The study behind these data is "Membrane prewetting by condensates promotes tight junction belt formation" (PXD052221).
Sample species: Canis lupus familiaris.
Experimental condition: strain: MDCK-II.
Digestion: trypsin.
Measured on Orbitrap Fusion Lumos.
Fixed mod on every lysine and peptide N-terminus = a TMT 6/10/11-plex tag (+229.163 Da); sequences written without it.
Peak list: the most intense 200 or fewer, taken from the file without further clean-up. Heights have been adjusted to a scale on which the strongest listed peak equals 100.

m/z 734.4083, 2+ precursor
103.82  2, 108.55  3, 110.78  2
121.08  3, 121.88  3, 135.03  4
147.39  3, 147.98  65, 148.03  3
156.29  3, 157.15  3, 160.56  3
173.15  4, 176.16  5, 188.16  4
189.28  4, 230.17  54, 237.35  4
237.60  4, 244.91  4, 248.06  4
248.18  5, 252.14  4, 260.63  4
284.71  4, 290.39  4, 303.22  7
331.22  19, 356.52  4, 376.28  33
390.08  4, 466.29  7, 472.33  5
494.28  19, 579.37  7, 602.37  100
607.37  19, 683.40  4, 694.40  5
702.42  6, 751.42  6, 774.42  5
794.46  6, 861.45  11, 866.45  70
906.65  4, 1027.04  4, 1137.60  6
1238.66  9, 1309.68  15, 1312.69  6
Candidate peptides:
1. TYLSGDPEK, 99%
Modified residues: only the fixed ones
Chemical formula: C60[13C]8H108N12[15N]2O21
Theoretical neutral mass: 1466.8023 Da
Error: -0.1 ppm
Explained intensity: 63%
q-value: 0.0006
Source protein: Rho GTPase-activating protein 32 (ARHGAP32, A0A8C0SIK4)
Protein positions: 1186-1194
Taxon: Canis lupus
Measured neutral mass: 1466.802 Da
Order taken from the database: P7-E8
Ion assignments: 602.37 y3, 866.45 b6, 230.17 tag ion, 376.28 y1, 331.22 b1, 494.28 b2, 607.37 b3, 861.45 y6, 303.22 a1, 579.37 a3, 466.29 a2, 1137.60 y8, 751.42 b5, 774.42 y5, 694.40 b4